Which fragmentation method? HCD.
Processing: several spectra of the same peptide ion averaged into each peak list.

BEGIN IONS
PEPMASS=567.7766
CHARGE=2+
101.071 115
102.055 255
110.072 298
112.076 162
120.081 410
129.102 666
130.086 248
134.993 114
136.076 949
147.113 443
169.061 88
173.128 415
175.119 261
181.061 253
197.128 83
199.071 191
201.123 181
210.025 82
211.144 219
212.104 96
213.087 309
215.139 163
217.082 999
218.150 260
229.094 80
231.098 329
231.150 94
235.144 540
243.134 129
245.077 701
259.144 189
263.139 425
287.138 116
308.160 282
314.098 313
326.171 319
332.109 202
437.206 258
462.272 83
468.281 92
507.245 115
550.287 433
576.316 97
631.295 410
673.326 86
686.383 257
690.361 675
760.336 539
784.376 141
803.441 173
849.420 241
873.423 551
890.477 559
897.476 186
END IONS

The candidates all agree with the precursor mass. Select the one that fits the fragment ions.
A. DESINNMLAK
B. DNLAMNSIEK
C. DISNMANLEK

A fits best. The counts of b and y ions that match are 9 for A, 1 for B and 1 for C.

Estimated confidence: confident, 99%
Explained peaks: 102.06 is imm E, 129.10 is y1-H2O, 130.09 is y1-NH3, 147.11 is y1, 201.12 is y2-NH3, 217.08 is a2, 218.15 is y2, 245.08 is b2, 314.10 is b3-H2O, 332.11 is b3, 462.27 is y4, 576.32 is y5, 690.36 is y6, 803.44 is y7, 890.48 is y8